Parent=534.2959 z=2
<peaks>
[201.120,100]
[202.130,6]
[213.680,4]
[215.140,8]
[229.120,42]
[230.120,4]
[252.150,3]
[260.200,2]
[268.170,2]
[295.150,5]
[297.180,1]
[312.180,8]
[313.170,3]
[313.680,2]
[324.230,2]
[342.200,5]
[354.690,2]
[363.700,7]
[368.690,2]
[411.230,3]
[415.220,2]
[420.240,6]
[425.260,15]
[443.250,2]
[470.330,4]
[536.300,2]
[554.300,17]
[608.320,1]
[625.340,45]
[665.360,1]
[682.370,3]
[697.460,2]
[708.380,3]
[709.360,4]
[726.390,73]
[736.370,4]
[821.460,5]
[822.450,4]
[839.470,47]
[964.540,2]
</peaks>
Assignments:
- y2 +HR, 312.180
- y3 +L, 425.260
- y4 +E, 554.300
- y5 +A, 625.340
- y5²⁺, 313.170
- y6 +T, 726.390
- y6²⁺, 363.700
- y7 +L, 839.470
- y7²⁺, 420.240
- b2 +DI, 229.120
- b3 +L, 342.200
- b4 +T, 443.250
- y2-NH3, 295.150
- y4-H2O, 536.300
- y5-NH3, 608.320
- y6-H2O, 708.380
- y6-NH3, 709.360
- y6-H2O²⁺, 354.690
- y7-H2O, 821.460
- y7-NH3, 822.450
- y7-H2O²⁺, 411.230
- a2, 201.120
- internal-LT, 215.140
- internal-LTAE, 415.220
Peptide matches:
* DILTAELHR	0.99
Chemical formula: C46H78N14O15
Precursor error: +0.1 ppm
Bonds covered: 6 of 8
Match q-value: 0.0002
Protein match: 2-Hydroxyacid oxidase 2 (Hao2, Q07523)
Residues the ladder does not order: D1-I2, H8-R9

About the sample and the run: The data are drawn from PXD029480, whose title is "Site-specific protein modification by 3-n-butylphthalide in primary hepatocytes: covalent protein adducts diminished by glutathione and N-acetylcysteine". Taxonomy: Rattus norvegicus. The proteins had been digested by trypsin. Instrument: Q Exactive HF-X.